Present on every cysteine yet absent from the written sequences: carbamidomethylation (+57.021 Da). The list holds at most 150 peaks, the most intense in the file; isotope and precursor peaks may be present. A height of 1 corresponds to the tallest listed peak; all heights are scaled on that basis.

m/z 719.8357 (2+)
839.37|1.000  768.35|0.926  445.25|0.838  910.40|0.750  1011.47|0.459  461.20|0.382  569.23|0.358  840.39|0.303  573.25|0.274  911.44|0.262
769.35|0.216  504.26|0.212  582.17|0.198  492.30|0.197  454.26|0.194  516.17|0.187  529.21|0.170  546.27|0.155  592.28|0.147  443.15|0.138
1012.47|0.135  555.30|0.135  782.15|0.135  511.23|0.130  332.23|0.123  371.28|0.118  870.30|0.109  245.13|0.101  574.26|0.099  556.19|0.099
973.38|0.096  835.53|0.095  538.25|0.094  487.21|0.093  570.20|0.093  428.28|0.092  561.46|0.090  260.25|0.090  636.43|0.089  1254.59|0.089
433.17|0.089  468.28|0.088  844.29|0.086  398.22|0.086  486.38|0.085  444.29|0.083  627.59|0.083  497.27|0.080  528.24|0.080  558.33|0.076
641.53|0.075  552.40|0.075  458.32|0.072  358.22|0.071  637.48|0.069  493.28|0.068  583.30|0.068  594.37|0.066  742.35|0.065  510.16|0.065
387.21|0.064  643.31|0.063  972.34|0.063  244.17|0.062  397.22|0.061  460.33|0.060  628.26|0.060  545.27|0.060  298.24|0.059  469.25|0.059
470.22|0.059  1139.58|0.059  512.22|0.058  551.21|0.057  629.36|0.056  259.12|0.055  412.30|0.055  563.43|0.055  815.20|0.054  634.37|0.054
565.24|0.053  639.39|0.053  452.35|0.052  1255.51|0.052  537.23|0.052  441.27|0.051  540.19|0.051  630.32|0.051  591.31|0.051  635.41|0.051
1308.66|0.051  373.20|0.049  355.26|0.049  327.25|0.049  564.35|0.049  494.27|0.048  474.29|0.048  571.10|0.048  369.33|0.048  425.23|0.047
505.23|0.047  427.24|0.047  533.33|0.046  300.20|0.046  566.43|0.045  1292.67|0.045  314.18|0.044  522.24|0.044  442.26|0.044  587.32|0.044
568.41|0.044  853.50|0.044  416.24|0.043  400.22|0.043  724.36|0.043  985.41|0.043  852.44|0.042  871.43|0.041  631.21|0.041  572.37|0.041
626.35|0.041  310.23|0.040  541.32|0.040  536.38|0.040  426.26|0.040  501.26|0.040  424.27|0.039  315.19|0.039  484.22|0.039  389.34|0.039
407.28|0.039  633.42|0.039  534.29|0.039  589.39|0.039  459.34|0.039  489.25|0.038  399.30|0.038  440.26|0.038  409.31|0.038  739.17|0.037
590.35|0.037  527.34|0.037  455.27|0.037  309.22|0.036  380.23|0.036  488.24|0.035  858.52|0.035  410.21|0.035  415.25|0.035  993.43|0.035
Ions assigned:
454.26,y3 +CFK
569.23,y4 +D
768.35,y6 +AQ
839.37,y7 +A
910.40,y8 +A
1011.47,y9 +T
1139.58,y10 +Q
1254.59,y11 +D
300.20,b3 +IAD
428.28,b4 +Q
529.21,b5 +T
742.35,b8 +AAA
870.30,b9 +Q
985.41,b10 +D
551.21,y4-H2O
993.43,y9-H2O
511.23,b5-H2O
724.36,b8-H2O
852.44,b9-H2O
853.50,b9-NH3
400.22,a4
501.26,a5
455.27,y3 iso1
570.20,y4 iso1
769.35,y6 iso1
840.39,y7 iso1
871.43,b9 iso1
911.44,y8 iso1
1012.47,y9 iso1
1255.51,y11 iso1
Plausible peptides:
1) IADQTAAAQDCFK (99%)
Elemental formula: C60H95N17O22S | Precursor error: +0.7 ppm | Backbone bonds with an ion: 9 of 12 | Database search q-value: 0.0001 | From protein: HutD-family protein (Bd2277, Q6MKV0) | Location: 160-172 | Observed mass: 1437.657 Da

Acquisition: Recorded for this sample: organism: Bdellovibrio bacteriovorus; material: cells; extract: sucrose gradient top fraction (soluble cytosolic proteins); method: LTQ Orbitrap Velos, CID, 120 min stepped gradient. Digestion: trypsin. Tandem mass spectra were obtained by CID. Low-resolution MS/MS; allow 0.5 m/z on fragment masses.